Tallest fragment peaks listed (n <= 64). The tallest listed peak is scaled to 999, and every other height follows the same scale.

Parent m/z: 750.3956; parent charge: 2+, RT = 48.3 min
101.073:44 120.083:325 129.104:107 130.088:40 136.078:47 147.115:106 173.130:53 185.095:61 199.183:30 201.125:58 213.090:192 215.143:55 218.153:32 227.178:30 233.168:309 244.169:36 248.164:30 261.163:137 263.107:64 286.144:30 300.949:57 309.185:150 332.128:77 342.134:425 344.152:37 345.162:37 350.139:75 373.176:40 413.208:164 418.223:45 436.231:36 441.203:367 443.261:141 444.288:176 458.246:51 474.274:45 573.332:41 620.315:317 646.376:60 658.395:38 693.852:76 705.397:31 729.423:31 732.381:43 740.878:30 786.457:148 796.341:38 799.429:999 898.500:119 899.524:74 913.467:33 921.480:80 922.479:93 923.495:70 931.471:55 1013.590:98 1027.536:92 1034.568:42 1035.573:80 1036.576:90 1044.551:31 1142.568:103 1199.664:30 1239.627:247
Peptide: IFPDEVPEEPSIK (prob. 99%)
Calculated mass: 1498.7555 Da; Mass error: +14.1 ppm; Bonds covered: 9 of 12; Precursor neutral mass: 1498.777 Da; Stretches of unproven order: P7-E8, P10-I12
Annotation:
799.429  y7
342.134  PDE internal
441.203  PDEV internal
120.083  imm. F
620.315  y11++
233.168  a2
1239.627  y11
213.090  PD internal
444.288  y4
261.163  b2
898.500  y8
129.104  y1-H2O
147.115  y1
1142.568  y10
1027.536  y9
693.852  y12++
185.095  PS internal
201.125  SI internal
173.130  SI-CO internal
573.332  y5
130.088  y1-NH3
344.152  DEV internal

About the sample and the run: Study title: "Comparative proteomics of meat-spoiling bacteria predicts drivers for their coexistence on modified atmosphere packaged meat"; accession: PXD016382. Five meat-spoiling bacteria (Brochothrix thermosphacta and four lactic acid bacteria of the genera Carnobacterium and Leuconostoc) were grown in a meat simulation medium under constant aeration with air, 100% N2, 30% CO2/70% O2 or 30% CO2/70% N2. The study asks how oxygen and carbon dioxide reshape each species' proteome, using label-free quantitative proteomics of exponential-phase cells from triplicate cultures. Sample conditions: material: bacterial cells; medium: meat simulation medium; time: exponential growth phase. Proteins were proteolysed with trypsin. Instrument and fragmentation method: Q Exactive HF-X, HCD.